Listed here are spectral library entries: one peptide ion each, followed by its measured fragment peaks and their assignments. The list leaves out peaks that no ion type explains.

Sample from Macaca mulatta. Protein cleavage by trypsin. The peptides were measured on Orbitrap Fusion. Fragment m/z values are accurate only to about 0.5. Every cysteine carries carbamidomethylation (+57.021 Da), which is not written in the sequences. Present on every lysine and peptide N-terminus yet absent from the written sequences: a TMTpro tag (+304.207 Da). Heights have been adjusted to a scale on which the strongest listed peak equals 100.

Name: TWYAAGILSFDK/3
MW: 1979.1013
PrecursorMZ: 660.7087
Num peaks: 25
451.3 23 y1
452.3 4 y1 13C
534.2 37 b7++
548.3 4 y2-H2O
566.3 100 y2
567.3 25 y2 13C
590.8 70 b8++
625.3 30 b9-H2O++
634.3 57 b9++
698.8 91 b10-H2O++
707.9 4 b10++
713.4 44 y3
714.4 14 y3 13C
755.4 2 b3
765.4 6 b11++
782.4 6 y4-H2O
800.5 34 y4
801.5 15 y4 13C
897.4 3 b5
913.6 8 y5
914.5 3 y5 13C
954.4 6 b6
955.5 4 b6 13C
1067.5 12 b7
1068.5 7 b7 13C
Posterior probability: 99%